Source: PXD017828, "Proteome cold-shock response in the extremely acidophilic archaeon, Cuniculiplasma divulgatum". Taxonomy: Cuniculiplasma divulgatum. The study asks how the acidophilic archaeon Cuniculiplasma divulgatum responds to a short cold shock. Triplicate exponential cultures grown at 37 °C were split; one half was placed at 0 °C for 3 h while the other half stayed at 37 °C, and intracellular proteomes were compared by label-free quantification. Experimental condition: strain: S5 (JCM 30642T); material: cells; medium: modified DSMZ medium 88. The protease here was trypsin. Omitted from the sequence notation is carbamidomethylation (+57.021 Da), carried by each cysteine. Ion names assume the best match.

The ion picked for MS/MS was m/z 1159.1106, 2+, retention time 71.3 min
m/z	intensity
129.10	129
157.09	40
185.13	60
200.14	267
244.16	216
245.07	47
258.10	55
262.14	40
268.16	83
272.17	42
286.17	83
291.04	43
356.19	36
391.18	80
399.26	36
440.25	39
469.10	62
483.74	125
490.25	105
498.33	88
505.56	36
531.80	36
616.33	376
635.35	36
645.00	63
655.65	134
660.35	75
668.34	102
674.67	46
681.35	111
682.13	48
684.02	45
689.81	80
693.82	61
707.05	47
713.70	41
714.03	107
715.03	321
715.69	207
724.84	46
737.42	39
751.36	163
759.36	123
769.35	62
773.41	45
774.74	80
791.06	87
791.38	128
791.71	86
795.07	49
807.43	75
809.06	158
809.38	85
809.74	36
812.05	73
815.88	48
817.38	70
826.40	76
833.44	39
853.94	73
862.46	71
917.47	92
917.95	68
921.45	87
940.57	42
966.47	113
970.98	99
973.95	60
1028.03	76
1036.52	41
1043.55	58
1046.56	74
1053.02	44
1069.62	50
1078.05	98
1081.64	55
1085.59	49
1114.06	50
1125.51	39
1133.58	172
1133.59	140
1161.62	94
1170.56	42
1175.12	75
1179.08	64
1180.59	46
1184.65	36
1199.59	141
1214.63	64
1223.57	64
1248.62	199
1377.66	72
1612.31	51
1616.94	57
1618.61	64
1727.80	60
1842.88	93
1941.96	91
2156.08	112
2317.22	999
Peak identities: 262.14 y2; 391.18 y3; 490.25 y4; 660.35 y6; 807.43 y7; 1036.52 y9; 1133.59 y10; 1248.62 y11; 1377.66 y12; 185.13 b2; 286.17 b3; 399.26 b4; 498.33 b5; 940.57 b9; 1069.62 b10; 1184.65 b11; 129.10 y1-H2O; 917.47 y8-H2O; 268.16 b3-H2O
Candidate: IATIVLTEVEDPTQFGIVEDK
Probability correct: 0.99
Close rivals: nothing close
Mods: none
Molecular formula: C104H169N23O36
Monoisotopic mass: 2316.2101 Da
Mass error: -1.5 ppm
Matched intensity: 16%
Bonds covered: 13 of 20
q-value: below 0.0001
Protein match: Mannose-1-phosphate guanyltransferase (CSP5_1968, A0A1N5WS32)
Species: Cuniculiplasma divulgatum
Measured neutral mass: 2316.207 Da
Order not shown by the fragments: I1-A2, L6-V9, T13-Q14, G16-I17, D20-K21